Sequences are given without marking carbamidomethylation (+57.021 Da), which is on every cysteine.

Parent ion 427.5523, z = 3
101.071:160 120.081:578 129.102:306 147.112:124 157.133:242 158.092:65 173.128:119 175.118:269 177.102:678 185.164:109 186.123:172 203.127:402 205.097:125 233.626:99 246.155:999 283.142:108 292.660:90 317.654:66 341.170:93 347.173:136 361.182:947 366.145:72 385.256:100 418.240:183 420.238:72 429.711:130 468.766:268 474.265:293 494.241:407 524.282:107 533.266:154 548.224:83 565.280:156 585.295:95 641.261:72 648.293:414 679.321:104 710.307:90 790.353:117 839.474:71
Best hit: KAM[Oxidation]FANQLDAR 0.99
PTMs: oxidation on M3 | Elemental formula: C54H89N17O17S | Calculated monoisotopic mass: 1279.6343 Da | Bonds covered: 8 of 10 | Source protein: Fanconi anemia group I protein (FANCI, Q9NVI1) | Taxon: Homo sapiens | Order not shown by the fragments: K1-M3
Interpreted peaks: Q immonium 101.071, F immonium 120.081, y1-NH3 158.092, y1 175.118, y2 246.155, b5^2 283.142, y5-H2O^2 292.660, b3 347.173, y3 361.182, int AM[Oxidation]F 366.145, y4 474.265, b4 494.241, b5 565.280, y5-NH3 585.295, b6 679.321, b7-NH3 790.353

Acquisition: The sample under study is from Homo sapiens. Acquisition instrument: Q Exactive.